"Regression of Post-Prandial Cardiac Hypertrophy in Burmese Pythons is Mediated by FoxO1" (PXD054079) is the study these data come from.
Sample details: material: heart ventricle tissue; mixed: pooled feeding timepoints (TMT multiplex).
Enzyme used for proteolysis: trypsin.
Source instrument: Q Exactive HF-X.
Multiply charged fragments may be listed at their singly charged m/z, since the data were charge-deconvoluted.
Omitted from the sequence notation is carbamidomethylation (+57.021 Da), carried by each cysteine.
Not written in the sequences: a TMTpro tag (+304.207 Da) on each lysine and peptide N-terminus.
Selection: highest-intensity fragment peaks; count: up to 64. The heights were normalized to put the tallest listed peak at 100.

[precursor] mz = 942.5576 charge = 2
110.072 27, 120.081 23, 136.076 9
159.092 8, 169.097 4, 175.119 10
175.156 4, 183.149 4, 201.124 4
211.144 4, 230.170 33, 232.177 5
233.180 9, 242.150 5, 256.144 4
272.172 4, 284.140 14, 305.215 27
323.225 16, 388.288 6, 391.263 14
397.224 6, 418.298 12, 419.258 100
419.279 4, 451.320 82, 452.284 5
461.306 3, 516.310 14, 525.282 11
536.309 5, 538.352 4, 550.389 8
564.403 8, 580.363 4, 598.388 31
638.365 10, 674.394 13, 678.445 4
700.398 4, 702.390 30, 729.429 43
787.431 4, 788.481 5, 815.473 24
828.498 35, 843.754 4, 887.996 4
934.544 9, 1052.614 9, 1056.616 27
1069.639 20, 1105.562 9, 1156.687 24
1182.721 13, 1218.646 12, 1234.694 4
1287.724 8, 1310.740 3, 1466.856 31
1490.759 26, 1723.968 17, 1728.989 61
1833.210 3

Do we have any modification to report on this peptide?
None to report.

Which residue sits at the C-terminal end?
Lysine, K.

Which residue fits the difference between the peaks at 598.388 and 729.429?
The gap equals 131.041 and corresponds to methionine (M), which has a residue mass of 131.040.

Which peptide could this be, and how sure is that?
NPWLQIVMFK (confidence 99%)

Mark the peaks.
120.081 -> immonium F, 159.092 -> immonium W, 242.150 -> internal LQ, 256.144 -> internal PW-CO, 284.140 -> internal PW, 305.215 -> intact tag, 391.263 -> a1, 397.224 -> internal PWL, 419.258 -> b1, 451.320 -> y1, 516.310 -> b2, 525.282 -> internal PWLQ, 598.388 -> y2, 638.365 -> internal PWLQI, 674.394 -> a3, 702.390 -> b3, 729.429 -> y3, 815.473 -> b4, 828.498 -> y4, 1052.614 -> y6-NH3, 1056.616 -> b6, 1069.639 -> y6, 1182.721 -> y7